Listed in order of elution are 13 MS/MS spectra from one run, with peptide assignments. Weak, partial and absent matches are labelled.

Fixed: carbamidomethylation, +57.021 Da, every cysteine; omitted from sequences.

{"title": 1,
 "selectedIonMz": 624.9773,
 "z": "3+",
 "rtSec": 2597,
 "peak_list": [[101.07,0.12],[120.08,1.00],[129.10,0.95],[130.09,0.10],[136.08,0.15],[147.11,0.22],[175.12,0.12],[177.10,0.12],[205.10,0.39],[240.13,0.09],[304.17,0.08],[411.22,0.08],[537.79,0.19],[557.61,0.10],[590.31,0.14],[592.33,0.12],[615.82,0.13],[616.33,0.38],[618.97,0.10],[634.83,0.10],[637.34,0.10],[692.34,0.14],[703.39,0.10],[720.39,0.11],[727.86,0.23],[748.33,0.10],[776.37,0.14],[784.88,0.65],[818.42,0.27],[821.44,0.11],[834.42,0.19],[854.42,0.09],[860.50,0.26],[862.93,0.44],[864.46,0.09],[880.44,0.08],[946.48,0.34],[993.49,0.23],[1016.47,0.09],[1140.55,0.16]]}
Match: FGVNADKFGDTSETQKK via the M+1 peak
Estimated confidence: firm
Interpreted peaks: 120.08 Imm-F; 129.10 y1-H2O; 784.88 y14++; 862.93 y16++; 205.10 b2; 616.33 y5-NH3; 727.86 y13++; 147.11 y1; 834.42 y15++; 1140.55 y10; 776.37 y14-NH3++; 692.34 y12++; 101.07 Imm-Q; 177.10 a2; 821.44 y7; 720.39 y6; 618.97 precursor-NH3+++; 634.83 y11++; 130.09 y1-NH3; 854.42 y16-NH3++; 304.17 b3; 411.22 y7++

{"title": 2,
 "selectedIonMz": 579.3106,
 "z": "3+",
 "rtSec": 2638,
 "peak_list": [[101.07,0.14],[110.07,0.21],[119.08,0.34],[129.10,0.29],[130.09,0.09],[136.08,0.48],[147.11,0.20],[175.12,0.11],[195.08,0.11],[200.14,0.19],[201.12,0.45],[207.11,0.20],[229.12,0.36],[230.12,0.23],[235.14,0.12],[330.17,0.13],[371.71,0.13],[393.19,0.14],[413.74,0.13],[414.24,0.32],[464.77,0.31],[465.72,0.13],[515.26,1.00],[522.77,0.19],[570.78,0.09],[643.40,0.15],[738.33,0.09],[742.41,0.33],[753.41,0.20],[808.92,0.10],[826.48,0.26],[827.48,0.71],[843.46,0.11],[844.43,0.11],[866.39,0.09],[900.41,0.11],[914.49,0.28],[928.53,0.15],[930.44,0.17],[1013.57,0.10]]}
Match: TQNLQHVATPQEQLK via the M+1 peak
Estimated confidence: good
Interpreted peaks: 742.41 y6; 129.10 y1-H2O; 914.49 y8; 230.12 b2; 110.07 Imm-H; 753.41 y13++; 147.11 y1; 101.07 Imm-Q; 371.71 y6++; 843.46 y7; 1013.57 y9; 808.92 y14-NH3++; 130.09 y1-NH3

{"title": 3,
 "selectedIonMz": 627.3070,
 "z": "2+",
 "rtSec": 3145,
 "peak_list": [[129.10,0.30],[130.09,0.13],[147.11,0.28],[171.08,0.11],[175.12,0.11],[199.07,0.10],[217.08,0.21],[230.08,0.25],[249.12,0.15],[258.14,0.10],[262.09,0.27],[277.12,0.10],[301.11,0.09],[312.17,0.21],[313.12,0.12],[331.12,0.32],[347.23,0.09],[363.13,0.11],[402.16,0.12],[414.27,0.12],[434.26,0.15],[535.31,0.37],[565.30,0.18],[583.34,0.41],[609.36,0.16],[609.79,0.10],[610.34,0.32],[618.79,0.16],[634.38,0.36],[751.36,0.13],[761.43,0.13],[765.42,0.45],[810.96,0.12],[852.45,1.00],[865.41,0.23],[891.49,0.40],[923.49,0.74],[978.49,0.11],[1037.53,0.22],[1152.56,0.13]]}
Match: TN(deam)NASMVTSSLK
Estimated confidence: firm
Interpreted peaks: 852.45 y8; 923.49 y9; 765.42 y7; 535.31 y5; 634.38 y6; 331.12 b3; 129.10 y1-H2O; 147.11 y1; 230.08 internal N(deam)N; 1037.53 y10; 217.08 b2; 618.79 precursor-NH3++; 434.26 y4; 1152.56 y11; 130.09 y1-NH3; 313.12 b3-H2O; 402.16 b4; 199.07 b2-H2O; 301.11 internal N(deam)NA; 347.23 y3

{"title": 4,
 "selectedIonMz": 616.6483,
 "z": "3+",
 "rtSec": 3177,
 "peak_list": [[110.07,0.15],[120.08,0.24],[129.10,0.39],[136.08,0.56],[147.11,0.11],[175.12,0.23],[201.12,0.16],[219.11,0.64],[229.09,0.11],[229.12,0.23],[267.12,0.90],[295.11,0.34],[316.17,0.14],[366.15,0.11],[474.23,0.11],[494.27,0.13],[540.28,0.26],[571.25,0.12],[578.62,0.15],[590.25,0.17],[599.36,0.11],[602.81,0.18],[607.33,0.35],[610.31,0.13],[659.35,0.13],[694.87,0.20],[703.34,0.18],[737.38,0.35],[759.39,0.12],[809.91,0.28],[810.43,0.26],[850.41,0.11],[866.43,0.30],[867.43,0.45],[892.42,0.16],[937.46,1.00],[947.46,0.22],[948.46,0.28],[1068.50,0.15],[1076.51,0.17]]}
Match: IDTEALKQTSEHFTAR via the M+1 peak
Estimated confidence: firm
Protein match: DNA polymerase I (polA, A0AAQ0LTH3); Taxon: Bacteroides intestinalis
Interpreted peaks: 867.43 y15++; 948.46 y8; 809.91 y14++; 540.28 y14+++; 120.08 Imm-F; 229.12 b2; 175.12 y1; 694.87 y12++; 602.81 y10++; 1076.51 y9; 201.12 a2; 110.07 Imm-H; 578.62 y15+++; 316.17 y5++; 659.35 y11++; 494.27 y4; 610.31 precursor-H2O+++; 759.39 y13++

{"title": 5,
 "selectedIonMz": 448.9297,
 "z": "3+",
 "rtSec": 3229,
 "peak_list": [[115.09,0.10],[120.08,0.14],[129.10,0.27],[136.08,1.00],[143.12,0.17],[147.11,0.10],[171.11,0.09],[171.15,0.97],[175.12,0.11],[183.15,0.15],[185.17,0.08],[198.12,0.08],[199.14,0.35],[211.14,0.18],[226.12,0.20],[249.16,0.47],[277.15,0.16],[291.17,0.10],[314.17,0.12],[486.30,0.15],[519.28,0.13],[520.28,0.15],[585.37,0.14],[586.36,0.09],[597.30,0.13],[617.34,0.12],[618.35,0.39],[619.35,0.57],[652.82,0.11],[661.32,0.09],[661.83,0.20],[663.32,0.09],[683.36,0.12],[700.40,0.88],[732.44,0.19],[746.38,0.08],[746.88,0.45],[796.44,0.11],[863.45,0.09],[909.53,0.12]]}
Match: PQPIIINSHLGR
Estimated confidence: fair
Interpreted peaks: 226.12 b2; 909.53 y8; 683.36 y6; 796.44 y7; 175.12 y1; 198.12 a2

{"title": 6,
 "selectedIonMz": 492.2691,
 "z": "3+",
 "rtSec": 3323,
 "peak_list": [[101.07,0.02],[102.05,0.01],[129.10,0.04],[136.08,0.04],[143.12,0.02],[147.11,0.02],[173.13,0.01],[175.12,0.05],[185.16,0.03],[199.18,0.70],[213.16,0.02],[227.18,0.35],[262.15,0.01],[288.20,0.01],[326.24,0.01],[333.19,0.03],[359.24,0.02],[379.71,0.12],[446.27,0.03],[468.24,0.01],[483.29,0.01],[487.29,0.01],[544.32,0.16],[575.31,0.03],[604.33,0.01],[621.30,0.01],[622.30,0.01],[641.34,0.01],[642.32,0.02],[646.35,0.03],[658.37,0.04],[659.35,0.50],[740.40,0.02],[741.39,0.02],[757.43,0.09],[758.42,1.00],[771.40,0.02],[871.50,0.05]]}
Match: EKLDLTQAELASR via the M+1 peak
Estimated confidence: good
Interpreted peaks: 175.12 y1; 646.35 y6; 446.27 y4; 575.31 y5; 333.19 y3; 101.07 Imm-Q; 262.15 y2; 641.34 b12-H2O++; 102.05 a1; 468.24 b4-H2O

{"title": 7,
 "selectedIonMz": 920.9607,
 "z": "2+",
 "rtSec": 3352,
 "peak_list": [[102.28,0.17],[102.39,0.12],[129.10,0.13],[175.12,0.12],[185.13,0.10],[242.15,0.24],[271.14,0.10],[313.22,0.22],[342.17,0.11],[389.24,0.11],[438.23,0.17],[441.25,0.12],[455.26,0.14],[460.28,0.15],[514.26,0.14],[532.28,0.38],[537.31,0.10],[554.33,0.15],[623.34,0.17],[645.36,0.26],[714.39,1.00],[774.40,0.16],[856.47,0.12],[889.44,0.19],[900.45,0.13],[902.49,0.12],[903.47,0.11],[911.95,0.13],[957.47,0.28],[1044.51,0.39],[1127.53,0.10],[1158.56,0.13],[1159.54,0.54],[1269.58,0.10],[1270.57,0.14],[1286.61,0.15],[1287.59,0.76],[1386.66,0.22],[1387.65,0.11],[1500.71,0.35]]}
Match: IAGVNVQN(deam)SGGEPGGGASIR
Estimated confidence: firm
Interpreted peaks: 714.39 y8; 1287.59 y14; 1159.54 y13; 1044.51 y12; 1500.71 y16; 957.47 y11; 242.15 b3; 1386.66 y15; 438.23 b5-NH3; 554.33 b6; 1270.57 y14-NH3; 455.26 b5; 900.45 y10; 911.95 precursor-H2O++; 175.12 y1; 441.25 internal VNVQ; 537.31 b6-NH3; 1127.53 b12; 1269.58 y14-H2O; 185.13 b2; 271.14 internal GVN

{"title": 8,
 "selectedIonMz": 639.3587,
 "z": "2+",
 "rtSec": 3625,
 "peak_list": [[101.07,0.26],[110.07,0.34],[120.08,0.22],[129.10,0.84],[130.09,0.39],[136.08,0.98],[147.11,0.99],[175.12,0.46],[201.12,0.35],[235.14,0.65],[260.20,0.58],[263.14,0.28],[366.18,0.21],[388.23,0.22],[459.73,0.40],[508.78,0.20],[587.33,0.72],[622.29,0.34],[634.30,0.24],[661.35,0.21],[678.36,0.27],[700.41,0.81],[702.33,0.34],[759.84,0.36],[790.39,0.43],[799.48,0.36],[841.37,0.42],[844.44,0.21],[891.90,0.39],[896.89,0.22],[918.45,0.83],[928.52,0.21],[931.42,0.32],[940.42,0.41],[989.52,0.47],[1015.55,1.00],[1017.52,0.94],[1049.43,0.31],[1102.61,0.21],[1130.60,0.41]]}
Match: YRMPIEQVIK via the M+1 peak
Estimated confidence: firm
Interpreted peaks: 147.11 y1; 136.08 Imm-Y; 1017.52 b8; 129.10 y1-H2O; 918.45 b7; 260.20 y2; 989.52 a8; 790.39 b6; 1130.60 b9; 459.73 b7++; 130.09 y1-NH3; 101.07 Imm-Q; 661.35 b5; 1102.61 a9

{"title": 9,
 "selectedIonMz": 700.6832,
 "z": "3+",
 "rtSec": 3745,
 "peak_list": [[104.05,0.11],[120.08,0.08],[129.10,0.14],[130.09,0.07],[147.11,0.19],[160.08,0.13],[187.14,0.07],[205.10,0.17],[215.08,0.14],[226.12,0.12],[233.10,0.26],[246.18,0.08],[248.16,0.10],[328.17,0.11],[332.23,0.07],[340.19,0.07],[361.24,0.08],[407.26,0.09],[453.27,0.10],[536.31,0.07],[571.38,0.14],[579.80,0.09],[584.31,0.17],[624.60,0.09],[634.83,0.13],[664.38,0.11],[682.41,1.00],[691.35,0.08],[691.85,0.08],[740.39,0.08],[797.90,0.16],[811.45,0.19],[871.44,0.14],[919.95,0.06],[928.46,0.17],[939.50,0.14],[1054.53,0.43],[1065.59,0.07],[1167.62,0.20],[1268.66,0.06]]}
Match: GSVNFDDEGIEGQKTYIVK via the M+1 peak
Estimated confidence: good
Interpreted peaks: 147.11 y1; 928.46 y16++; 797.90 y14++; 871.44 y15++; 129.10 y1-H2O; 226.12 b3-H2O; 740.39 y13++; 120.08 Imm-F; 246.18 y2; 1065.59 y9; 130.09 y1-NH3; 919.95 y16-NH3++

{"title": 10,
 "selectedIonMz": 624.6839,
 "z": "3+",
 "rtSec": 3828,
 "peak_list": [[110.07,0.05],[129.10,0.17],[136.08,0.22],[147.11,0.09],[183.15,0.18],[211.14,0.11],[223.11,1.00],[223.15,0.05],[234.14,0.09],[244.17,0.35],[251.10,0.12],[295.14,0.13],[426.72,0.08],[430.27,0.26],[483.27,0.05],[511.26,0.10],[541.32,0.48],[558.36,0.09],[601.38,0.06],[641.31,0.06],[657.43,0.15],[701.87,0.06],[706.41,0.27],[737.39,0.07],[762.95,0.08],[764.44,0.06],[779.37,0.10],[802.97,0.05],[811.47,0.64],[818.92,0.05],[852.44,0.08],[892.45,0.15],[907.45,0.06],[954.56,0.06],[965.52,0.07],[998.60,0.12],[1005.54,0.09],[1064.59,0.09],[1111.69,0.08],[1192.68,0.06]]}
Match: SYPIYHINNIVKPVSK
Estimated confidence: firm
Protein match: Phosphoenolpyruvate carboxykinase (ATP) (pckA, A0A6N2V4I3); Taxon: Bacteroides intestinalis; Specificity: one end was not made by the enzyme
Interpreted peaks: 223.11 a2; 811.47 y14++; 541.32 y14+++; 706.41 y12++; 430.27 y4; 136.08 Imm-Y; 183.15 internal PI-CO; 129.10 y1-H2O; 657.43 y6; 998.60 y9; 251.10 b2; 211.14 internal PI; 511.26 internal PIYH; 558.36 y5; 234.14 y2; 147.11 y1; 762.95 y13++; 1111.69 y10; 110.07 Imm-H; 802.97 y14-NH3++

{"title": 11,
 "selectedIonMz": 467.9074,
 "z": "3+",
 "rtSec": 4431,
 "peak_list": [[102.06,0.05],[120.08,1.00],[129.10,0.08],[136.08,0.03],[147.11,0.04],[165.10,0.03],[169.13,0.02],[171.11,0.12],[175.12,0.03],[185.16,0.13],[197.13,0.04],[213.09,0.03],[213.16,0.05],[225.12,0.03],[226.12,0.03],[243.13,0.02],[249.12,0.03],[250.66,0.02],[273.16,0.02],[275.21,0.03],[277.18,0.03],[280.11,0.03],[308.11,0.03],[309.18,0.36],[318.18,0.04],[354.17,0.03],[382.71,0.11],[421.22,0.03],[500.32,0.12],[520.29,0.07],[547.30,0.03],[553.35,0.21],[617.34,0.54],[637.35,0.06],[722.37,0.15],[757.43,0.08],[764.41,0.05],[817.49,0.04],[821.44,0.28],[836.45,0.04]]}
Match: FCFEGFLPQKK via the M+1 peak
Estimated confidence: fair
Interpreted peaks: 120.08 Imm-F; 500.32 y4; 129.10 y1-H2O; 102.06 Imm-E; 147.11 y1; 817.49 y7; 318.18 internal GFL; 308.11 b2; 280.11 a2; 275.21 y2; 250.66 y4++

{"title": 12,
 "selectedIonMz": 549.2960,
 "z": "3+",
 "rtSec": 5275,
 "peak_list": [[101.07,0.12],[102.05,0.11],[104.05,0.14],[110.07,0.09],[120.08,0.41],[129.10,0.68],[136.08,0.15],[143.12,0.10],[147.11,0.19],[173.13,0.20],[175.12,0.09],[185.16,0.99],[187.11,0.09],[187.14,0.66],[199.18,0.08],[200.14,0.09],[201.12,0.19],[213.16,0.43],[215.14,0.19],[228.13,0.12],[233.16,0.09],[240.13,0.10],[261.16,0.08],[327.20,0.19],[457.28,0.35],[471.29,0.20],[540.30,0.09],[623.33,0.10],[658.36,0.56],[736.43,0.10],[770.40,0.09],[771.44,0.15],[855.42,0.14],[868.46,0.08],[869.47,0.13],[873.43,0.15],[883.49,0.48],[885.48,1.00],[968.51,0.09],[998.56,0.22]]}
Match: MGNLKELASMIPGVGK via the M+1 peak
Estimated confidence: speculative
Competing matches: MGN(deam)LKELASMIPGVGK (speculative)
A deamidated peptide is hard to tell from a heavier isotope of the unmodified one.
Interpreted peaks for the first candidate: 129.10 y1-H2O; 457.28 y5; 147.11 y1; 104.05 Imm-M; 102.05 Imm-E; 187.11 y2-NH3

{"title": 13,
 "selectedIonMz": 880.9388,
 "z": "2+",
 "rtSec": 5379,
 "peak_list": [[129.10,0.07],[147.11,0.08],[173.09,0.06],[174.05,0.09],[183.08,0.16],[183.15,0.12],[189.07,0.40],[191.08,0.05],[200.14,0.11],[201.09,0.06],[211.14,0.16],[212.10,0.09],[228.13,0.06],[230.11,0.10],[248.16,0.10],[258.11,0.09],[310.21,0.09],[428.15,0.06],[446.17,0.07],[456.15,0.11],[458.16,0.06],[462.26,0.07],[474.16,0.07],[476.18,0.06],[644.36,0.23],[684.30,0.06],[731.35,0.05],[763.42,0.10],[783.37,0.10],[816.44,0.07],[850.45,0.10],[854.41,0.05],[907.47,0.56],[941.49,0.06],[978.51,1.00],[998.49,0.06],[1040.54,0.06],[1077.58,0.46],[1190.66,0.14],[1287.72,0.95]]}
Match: EAGWPLEAGSSTLDVTK
Estimated confidence: fair
Interpreted peaks: 978.51 y10; 907.47 y9; 183.08 b2-H2O; 211.14 internal PL; 183.15 internal PL-CO; 763.42 y7; 230.11 a3; 783.37 b7; 850.45 y8; 248.16 y2; 258.11 b3; 147.11 y1; 129.10 y1-H2O; 462.26 y4; 201.09 b2; 173.09 a2; 854.41 b8

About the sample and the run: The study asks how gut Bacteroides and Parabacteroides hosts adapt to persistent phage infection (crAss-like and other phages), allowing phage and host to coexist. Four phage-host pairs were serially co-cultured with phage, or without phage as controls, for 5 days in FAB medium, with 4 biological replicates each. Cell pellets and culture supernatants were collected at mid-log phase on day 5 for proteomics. The digest was prepared with trypsin. Setup: Orbitrap Exploris 480, HCD.